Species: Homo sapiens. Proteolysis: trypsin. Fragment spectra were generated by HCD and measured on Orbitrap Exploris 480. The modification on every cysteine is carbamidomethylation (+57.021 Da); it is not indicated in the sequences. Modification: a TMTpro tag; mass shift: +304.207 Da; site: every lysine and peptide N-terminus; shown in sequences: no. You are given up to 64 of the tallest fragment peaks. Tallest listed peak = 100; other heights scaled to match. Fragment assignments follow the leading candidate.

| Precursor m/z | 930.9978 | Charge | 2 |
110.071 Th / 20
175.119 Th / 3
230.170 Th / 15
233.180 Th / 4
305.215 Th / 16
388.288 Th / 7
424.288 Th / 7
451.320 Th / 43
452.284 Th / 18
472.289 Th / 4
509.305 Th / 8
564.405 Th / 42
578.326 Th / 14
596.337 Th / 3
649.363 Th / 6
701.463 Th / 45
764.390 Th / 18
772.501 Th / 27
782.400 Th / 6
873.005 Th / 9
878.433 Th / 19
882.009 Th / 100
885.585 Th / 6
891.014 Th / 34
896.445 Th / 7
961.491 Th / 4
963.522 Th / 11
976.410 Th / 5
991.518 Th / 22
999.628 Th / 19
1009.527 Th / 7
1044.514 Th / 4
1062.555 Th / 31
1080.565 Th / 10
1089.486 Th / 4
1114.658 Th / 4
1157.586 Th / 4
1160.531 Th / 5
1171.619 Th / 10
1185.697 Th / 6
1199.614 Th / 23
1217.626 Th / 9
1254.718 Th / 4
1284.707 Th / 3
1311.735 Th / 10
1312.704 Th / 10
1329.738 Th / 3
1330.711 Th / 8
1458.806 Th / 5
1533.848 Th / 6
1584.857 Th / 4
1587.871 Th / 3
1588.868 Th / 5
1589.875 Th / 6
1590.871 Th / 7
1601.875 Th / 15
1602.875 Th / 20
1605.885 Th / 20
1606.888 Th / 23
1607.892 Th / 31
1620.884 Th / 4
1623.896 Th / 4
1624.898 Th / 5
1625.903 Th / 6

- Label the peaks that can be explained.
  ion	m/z
y1	451.320
y2	564.405
y3	701.463
y4	772.501
y5	885.585
y6	999.628
y7	1114.658
y8	1185.697
b1	452.284
b2	509.305
b6	976.410
b7	1089.486
b8	1160.531
y9-H3PO4	1254.718
y10-H3PO4	1311.735
b3-H3PO4	578.326
b4-H3PO4	649.363
b5-H3PO4	764.390
b6-H3PO4	878.433
b7-H3PO4	991.518
b8-H3PO4	1062.555
b9-H3PO4	1199.614
b10-H3PO4	1312.704
a1	424.288
precursor-H3PO4²⁺	882.009
H immonium	110.071
cleaved tag	305.215

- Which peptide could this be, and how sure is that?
  FGS[Phospho]ADNIAHLK, high

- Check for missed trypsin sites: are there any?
  It has none.